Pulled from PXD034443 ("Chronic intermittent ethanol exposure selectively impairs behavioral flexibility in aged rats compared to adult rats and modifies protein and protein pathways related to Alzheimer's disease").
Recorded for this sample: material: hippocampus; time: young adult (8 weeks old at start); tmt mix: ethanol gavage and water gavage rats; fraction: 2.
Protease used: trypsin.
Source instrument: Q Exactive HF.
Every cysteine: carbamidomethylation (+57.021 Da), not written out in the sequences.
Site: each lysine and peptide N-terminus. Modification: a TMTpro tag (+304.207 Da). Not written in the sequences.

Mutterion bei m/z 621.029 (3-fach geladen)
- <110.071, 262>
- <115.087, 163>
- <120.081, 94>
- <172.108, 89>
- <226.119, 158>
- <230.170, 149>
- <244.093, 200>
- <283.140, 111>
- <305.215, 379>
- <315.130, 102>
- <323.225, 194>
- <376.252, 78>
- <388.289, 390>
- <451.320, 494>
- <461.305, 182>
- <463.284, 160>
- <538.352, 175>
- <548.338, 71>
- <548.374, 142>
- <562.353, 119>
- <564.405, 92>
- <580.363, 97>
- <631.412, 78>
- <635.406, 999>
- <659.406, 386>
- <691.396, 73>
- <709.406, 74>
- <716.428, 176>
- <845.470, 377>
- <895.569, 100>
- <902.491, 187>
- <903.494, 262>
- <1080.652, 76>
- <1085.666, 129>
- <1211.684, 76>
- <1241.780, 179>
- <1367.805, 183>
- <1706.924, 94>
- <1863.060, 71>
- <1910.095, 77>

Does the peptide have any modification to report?
No, there is none to report.

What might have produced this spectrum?
ASPVGEGPQVPSK - 0.99

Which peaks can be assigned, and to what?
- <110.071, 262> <?>
- <115.087, 163> <?>
- <120.081, 94> <?>
- <172.108, 89> <?>
- <226.119, 158> <int. PQ>
- <230.170, 149> <?>
- <244.093, 200> <int. GEG>
- <283.140, 111> <int. GPQ>
- <305.215, 379> <cleaved tag>
- <315.130, 102> <?>
- <323.225, 194> <?>
- <376.252, 78> <b1>
- <388.289, 390> <?>
- <451.320, 494> <y1>
- <461.305, 182> <?>
- <463.284, 160> <b2>
- <538.352, 175> <y2>
- <548.338, 71> <?>
- <548.374, 142> <?>
- <562.353, 119> <?>
- <564.405, 92> <?>
- <580.363, 97> <?>
- <631.412, 78> <a4>
- <635.406, 999> <y3>
- <659.406, 386> <b4>
- <691.396, 73> <?>
- <709.406, 74> <?>
- <716.428, 176> <b5>
- <845.470, 377> <b6>
- <895.569, 100> <?>
- <902.491, 187> <b7>
- <903.494, 262> <?>
- <1080.652, 76> <?>
- <1085.666, 129> <?>
- <1211.684, 76> <?>
- <1241.780, 179> <?>
- <1367.805, 183> <?>
- <1706.924, 94> <?>
- <1863.060, 71> <?>
- <1910.095, 77> <?>